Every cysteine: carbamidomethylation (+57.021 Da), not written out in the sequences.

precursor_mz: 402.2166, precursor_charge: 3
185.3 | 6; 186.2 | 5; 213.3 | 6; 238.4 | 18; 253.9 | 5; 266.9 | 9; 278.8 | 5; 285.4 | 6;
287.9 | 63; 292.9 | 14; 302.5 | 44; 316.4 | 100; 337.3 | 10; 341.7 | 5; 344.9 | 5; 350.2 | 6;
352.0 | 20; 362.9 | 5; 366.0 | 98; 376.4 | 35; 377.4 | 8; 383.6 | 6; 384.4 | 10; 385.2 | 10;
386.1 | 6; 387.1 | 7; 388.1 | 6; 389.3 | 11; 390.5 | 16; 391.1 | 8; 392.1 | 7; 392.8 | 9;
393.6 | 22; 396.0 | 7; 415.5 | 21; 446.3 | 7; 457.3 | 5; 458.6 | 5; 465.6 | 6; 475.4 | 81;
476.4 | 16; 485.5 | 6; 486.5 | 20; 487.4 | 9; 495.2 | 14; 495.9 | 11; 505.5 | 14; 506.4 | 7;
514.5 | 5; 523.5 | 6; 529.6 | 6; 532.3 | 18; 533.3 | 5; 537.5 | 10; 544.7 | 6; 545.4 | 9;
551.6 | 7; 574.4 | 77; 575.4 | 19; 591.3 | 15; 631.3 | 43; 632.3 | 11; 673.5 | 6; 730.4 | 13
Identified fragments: 376.4: y3, 475.4: y4, 238.4: y4²⁺, 287.9: y5²⁺, 673.5: y6, 337.3: y6²⁺, 532.3: b5, 266.9: b5²⁺, 631.3: b6, 316.4: b6²⁺, 730.4: b7, 366.0: b7²⁺, 415.5: b8²⁺, 574.4: y5 or y10²⁺, 377.4: y3 13C, 476.4: y4 13C, 533.3: b5 13C, 632.3: b6 13C
Ranking: {"GKDCAVVVTQK": "very strong, 99%"}
Formula: C50H89N15O17S
Calculated monoisotopic mass: 1203.6282 Da
Precursor error: -0.2 ppm
Share of listed intensity explained: 59%
Cleavages seen: 4 of 10
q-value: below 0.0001
Precursor neutral mass: 1203.628 Da
Residues the ladder does not order: G1-A5, T9-K11

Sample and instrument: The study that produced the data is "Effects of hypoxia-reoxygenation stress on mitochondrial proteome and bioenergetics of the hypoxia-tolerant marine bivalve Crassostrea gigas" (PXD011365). Sample: Magallana gigas. Digestion was done with trypsin. MS2 resolution: low (0.5 m/z tolerance).